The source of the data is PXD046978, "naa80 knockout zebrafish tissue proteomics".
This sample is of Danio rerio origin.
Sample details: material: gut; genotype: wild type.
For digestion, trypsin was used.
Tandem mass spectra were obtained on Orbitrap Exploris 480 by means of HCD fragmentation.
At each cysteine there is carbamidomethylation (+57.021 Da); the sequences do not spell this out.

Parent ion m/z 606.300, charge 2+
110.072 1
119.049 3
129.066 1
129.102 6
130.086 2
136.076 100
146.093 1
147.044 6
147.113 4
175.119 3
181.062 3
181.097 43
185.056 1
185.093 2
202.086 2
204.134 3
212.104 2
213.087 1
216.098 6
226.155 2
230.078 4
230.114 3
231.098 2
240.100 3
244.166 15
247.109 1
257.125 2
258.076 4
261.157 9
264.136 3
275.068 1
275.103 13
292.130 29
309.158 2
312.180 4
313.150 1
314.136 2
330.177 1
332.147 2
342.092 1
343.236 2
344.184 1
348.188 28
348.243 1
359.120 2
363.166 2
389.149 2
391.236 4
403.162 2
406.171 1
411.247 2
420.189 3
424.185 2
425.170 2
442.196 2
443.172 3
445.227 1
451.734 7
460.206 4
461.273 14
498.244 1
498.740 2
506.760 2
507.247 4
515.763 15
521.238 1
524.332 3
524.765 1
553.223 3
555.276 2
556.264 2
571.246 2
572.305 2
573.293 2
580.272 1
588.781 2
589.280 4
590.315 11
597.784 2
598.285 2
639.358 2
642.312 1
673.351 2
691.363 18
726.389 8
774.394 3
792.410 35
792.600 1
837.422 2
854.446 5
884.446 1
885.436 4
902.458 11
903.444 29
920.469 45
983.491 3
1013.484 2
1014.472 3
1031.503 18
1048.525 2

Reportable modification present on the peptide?
No, none.

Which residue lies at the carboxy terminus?
K = lysine.

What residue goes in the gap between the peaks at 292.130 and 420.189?
The interval measures 128.059 and matches glutamine (Q), residue mass 128.059.

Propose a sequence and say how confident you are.
YQQTTEISGGK - 99%

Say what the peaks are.
mz,ion
136.076,Y immonium
920.469,y9+
792.410,y8+
903.444,y9-NH3+
292.130,b2+
348.188,y4+
691.363,y7+
1031.503,y10-NH3+
515.763,y10-H2O++
461.273,y5+
275.103,b2-NH3+
902.458,y9-H2O+
590.315,y6+
261.157,y3+
451.734,y9-H2O++
129.102,y1-H2O+
460.206,QTTE internal
147.113,y1+
420.189,b3+
264.136,a2+
204.134,y2+
230.114,QT internal
774.394,y8-H2O+
573.293,y6-NH3+
257.125,QQ internal
231.098,TE internal
314.136,TTE-H2O internal
673.351,y7-H2O+
572.305,y6-H2O+
1048.525,y10+
130.086,y1-NH3+
403.162,b3-NH3+
598.285,prec-NH3++ M+1
332.147,TTE internal
212.104,QT-H2O internal
597.784,prec-NH3++
213.087,TE-H2O internal
445.227,TTEI internal
521.238,b4+
330.177,y4-H2O+
344.184,TEI internal
524.765,y10++

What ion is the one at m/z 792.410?
The ion at m/z 792.410 is y8+, corresponding to the last 8 residues (TTEISGGK), charge 1+.

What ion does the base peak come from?
You are looking at Y immonium at m/z 136.076, which corresponds to the immonium ion of tyrosine.

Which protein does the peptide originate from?
Gastrotropin (fabp6, Q6IMW5), residues 98 to 108.

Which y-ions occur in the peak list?
y1, y2, y3, y4, y5, y6, y7, y8, y9 and y10.